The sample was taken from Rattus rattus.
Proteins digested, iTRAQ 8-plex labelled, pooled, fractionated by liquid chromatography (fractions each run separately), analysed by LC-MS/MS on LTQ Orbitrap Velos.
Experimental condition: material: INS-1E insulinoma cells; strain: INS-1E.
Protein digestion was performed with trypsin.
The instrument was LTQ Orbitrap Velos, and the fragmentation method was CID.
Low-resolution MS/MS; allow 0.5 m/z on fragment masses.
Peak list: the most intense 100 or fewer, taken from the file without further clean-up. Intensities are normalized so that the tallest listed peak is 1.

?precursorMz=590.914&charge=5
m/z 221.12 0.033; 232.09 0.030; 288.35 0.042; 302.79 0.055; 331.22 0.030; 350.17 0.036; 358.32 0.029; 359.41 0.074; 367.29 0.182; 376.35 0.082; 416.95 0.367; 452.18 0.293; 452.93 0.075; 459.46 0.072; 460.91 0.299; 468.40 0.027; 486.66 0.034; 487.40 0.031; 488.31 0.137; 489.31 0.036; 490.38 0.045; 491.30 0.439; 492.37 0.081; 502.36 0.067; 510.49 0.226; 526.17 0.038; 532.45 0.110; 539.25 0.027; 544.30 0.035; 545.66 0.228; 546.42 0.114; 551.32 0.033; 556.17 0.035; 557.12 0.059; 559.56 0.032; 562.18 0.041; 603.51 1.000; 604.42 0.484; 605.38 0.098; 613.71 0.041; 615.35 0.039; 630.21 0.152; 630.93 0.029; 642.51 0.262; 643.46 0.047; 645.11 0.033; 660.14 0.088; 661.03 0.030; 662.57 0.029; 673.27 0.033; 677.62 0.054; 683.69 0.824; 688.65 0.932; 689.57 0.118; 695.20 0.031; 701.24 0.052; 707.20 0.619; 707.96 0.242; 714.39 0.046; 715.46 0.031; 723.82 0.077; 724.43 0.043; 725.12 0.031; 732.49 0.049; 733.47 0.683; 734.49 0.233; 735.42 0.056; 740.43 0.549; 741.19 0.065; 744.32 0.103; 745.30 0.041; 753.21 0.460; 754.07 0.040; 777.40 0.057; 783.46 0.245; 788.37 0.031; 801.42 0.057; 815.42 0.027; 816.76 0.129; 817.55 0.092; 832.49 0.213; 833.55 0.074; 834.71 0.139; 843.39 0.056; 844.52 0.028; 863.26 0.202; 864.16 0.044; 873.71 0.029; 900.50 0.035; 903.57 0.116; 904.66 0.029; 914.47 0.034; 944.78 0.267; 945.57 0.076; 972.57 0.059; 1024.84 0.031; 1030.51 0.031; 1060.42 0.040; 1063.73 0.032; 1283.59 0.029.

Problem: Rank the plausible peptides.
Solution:
1. (itraq8)-ADIEVAC(cam)YGYEGIDAVK(itraq8)EALR - 99%

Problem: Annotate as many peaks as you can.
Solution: 288.35 y(2) | 359.41 y(3) | 367.29 b(4)²⁺ | 376.35 b(1) | 416.95 b(5)²⁺ | 460.91 y(5)²⁺ | 488.31 y(4) | 489.31 y(4) isotope | 491.30 b(2) | 492.37 b(2) isotope | 510.49 y(6)²⁺ | 532.45 b(7)²⁺ | 603.51 y(8)²⁺ | 630.21 y(14)³⁺ | 642.51 b(9)²⁺ | 660.14 y(9)²⁺ | 683.69 y(15)³⁺ | 688.65 y(10)²⁺ | 707.20 y(16)³⁺ | 733.47 b(4) | 734.49 b(4) isotope | 740.43 y(17)³⁺ | 753.21 y(11)²⁺ | 783.46 y(18)³⁺ | 788.37 b(11)²⁺ | 816.76 b(12)²⁺ | 832.49 b(5) | 833.55 b(5) isotope | 834.71 y(12)²⁺ | 863.26 y(13)²⁺ | 903.57 b(6) | 904.66 b(6) isotope | 944.78 y(14)²⁺ | 1283.59 b(9)

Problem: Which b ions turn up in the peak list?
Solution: b1, b2, b4, b5, b6, b7, b9, b11 and b12.